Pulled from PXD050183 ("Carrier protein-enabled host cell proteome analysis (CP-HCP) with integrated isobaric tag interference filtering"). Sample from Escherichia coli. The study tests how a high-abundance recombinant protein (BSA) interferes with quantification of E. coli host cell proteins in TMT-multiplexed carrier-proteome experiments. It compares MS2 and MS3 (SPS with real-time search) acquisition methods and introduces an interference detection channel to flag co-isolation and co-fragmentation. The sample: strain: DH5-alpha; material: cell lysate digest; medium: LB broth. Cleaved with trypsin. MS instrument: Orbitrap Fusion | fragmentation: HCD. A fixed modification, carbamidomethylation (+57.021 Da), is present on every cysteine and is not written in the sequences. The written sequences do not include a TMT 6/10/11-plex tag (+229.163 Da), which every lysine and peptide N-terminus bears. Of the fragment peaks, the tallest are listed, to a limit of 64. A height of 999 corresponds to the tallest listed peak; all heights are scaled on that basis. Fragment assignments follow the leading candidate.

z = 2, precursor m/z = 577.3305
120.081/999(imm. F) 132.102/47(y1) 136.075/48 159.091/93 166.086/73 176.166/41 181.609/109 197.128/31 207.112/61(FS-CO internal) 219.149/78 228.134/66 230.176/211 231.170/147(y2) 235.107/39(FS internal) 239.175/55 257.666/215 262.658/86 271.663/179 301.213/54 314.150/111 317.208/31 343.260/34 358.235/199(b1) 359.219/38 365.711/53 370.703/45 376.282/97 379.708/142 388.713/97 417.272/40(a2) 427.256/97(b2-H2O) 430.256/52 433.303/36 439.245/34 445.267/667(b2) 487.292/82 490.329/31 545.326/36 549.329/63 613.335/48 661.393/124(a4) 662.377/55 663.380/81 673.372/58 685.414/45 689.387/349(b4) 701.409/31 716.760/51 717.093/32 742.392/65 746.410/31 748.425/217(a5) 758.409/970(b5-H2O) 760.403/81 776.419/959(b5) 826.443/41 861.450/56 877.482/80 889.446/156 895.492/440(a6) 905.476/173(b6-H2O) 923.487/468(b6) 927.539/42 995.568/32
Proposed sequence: QSPFSFVL, probability 99%
Chemical formula: C53[13C]4H85N10[15N]O14
Calculated mass: 1152.6382 Da
Error: +7.1 ppm
Share of listed intensity explained: 64%
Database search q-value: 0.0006
Protein match: Uncharacterized lipoprotein YbaY (ybaY, P77717)
Location: 96-103
Protein's organism: Escherichia coli
Observed mass: 1152.646 Da
Termini: one end was not made by the enzyme
Residues whose order the peaks leave open: P3-F4